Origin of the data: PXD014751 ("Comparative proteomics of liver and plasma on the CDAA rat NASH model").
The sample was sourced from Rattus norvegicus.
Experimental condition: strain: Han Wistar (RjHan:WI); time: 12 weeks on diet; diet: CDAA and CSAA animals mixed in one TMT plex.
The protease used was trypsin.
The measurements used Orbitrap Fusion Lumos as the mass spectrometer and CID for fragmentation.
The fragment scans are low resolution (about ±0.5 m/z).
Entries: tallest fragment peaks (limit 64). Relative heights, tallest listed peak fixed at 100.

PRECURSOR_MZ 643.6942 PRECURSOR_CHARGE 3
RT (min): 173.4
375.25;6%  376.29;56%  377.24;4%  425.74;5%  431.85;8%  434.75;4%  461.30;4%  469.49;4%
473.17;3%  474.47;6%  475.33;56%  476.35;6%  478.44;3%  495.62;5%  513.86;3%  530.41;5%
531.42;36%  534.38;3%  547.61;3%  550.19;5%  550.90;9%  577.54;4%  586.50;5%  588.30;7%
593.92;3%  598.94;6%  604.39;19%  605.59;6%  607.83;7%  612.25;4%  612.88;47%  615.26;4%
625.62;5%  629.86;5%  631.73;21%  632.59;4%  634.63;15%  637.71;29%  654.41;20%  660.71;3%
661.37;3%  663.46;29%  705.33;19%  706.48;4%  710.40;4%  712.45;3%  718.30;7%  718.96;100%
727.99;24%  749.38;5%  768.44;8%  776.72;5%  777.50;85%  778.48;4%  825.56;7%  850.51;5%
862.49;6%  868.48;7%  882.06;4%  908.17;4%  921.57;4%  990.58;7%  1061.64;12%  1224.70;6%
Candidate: (+229.16)-LGEYGLQAYTEVK(+229.16)
How sure: near certain
Alternative assignments: -
PTMs: a TMT 6/10/11-plex tag on the N-terminus and a TMT 6/10/11-plex tag on K13
Elemental formula: C83[13C]8H143N17[15N]2O26
Calculated monoisotopic mass: 1928.0661 Da
Precursor mass error: -2.7 ppm
Share of listed intensity explained: 76%
Bonds covered: 8 of 12
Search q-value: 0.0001
Protein match: Aldehyde dehydrogenase, mitochondrial (Aldh2, P11884)
Position in protein: 496-508
Protein's organism: Rattus norvegicus
Precursor neutral mass: 1928.061 Da
Cleavage: one end was not made by the enzyme
Stretches of unproven order: L1-G5
Ion assignments: 376.29 (y1+) | 475.33 (y2+) | 604.39 (y3+) | 705.33 (y4+) | 868.48 (y5+) | 434.75 (y5++) | 534.38 (y7++) | 749.38 (b5+) | 862.49 (b6+) | 431.85 (b6++) | 990.58 (b7+) | 1061.64 (b8+) | 531.42 (b8++) | 1224.70 (b9+) | 612.88 (b9++) | 663.46 (b10++) | 727.99 (b11++) | 777.50 (b12++) | 850.51 (y5-H2O+) | 921.57 (y6-H2O+) | 654.41 (b10-H2O++) | 718.96 (b11-H2O++) | 768.44 (b12-H2O++) | 637.71 (precursor-H2O+++) | 377.24 (y1+ isotope) | 476.35 (y2+ isotope) | 605.59 (y3+ isotope) | 706.48 (y4+ isotope)